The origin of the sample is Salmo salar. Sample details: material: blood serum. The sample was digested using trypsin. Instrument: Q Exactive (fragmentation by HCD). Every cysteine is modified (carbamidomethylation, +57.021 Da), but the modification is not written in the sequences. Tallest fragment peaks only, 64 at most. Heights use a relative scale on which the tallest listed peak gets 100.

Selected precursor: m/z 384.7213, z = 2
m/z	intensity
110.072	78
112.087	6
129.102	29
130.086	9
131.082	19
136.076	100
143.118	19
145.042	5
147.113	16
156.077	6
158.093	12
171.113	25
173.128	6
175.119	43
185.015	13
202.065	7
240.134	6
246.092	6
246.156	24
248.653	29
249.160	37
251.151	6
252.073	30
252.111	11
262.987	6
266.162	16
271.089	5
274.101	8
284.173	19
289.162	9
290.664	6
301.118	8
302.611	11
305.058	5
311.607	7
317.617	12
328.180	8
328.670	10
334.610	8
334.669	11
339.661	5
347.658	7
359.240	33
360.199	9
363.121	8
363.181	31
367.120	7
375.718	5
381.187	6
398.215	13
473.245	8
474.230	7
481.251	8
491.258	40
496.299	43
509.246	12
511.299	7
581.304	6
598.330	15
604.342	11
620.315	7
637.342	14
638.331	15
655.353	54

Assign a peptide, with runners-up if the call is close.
{"LGSLNHK": 0.99}

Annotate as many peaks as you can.
110.07,imm(H)
129.10,y1-H2O
130.09,y1-NH3
143.12,a2
147.11,y1
171.11,b2
240.13,b3-H2O
266.16,y2-H2O
284.17,y2
290.66,y5-H2O²⁺
328.18,y6²⁺
375.72,p-H2O²⁺
381.19,y3-NH3
398.22,y3
511.30,y4
581.30,y5-NH3
598.33,y5
637.34,y6-H2O
638.33,y6-NH3
655.35,y6